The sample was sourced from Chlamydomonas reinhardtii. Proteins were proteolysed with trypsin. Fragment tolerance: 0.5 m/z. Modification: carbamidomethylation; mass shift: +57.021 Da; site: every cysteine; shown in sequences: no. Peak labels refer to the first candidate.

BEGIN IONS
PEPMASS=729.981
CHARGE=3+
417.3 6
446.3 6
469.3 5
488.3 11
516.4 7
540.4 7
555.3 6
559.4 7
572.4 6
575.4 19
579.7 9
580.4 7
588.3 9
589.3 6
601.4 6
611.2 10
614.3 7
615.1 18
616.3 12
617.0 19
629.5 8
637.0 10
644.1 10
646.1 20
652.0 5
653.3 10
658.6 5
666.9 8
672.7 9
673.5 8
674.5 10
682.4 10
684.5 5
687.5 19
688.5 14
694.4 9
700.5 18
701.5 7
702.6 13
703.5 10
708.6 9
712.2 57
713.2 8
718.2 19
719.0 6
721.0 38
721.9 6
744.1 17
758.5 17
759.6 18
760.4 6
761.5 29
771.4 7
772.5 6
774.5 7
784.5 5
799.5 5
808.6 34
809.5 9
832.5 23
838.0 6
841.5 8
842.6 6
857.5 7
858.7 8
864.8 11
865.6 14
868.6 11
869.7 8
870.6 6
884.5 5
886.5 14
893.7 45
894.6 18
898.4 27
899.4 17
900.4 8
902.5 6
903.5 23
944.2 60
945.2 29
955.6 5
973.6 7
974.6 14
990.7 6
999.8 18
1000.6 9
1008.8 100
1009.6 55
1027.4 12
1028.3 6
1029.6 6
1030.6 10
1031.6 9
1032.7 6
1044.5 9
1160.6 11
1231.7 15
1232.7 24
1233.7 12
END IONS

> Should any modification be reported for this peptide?
No modification to report.

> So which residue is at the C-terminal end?
Lysine (K)

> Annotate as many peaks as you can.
{"y18^2+": 1008.8, "y17^2+": 944.2, "y16^2+": 893.7, "y14^2+": 808.6, "y8": 898.4, "b12^2+": 646.1, "y13^2+": 744.1, "y8 13C": 899.4, "y9": 1027.4, "y15^2+": 864.8, "y11^2+": 644.1, "y5": 653.3, "b12-H2O^2+": 637.0, "b10": 1030.6, "b13^2+": 674.5, "y12^2+": 708.6, "y10^2+": 579.7, "y7": 841.5, "y9 13C": 1028.3, "b6-H2O": 555.3, "b9": 902.5}

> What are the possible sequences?
#1 TAETGLEAEKMEGGMEDMMK: near certain, 99%

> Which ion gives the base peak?
The peak at m/z 1008.8 is y18^2+: the last 18 residues (ETGLEAEKMEGGMEDMMK), charge 2+.